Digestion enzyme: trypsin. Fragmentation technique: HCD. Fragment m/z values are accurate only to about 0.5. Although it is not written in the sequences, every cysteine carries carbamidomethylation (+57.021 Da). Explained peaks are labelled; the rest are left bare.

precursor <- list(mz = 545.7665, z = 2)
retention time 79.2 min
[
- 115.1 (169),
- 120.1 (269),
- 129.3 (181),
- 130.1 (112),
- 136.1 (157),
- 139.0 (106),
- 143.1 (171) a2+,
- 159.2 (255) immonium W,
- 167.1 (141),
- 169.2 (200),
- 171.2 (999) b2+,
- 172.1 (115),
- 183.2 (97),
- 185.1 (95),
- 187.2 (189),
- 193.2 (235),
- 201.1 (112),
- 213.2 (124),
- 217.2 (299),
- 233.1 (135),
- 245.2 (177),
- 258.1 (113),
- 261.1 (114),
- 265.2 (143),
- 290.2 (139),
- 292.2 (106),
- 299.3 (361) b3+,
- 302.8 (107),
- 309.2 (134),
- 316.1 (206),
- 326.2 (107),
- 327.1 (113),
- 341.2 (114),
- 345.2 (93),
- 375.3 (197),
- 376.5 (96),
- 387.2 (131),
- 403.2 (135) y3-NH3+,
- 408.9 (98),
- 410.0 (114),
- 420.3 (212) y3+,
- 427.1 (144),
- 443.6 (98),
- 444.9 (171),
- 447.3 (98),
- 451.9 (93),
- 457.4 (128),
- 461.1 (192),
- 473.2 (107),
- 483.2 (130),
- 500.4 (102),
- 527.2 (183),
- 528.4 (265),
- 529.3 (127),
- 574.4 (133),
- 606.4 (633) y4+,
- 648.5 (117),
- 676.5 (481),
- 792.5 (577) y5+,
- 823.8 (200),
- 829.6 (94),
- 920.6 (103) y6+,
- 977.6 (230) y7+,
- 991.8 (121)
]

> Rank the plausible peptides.
1) LGQWWNMR (near certain)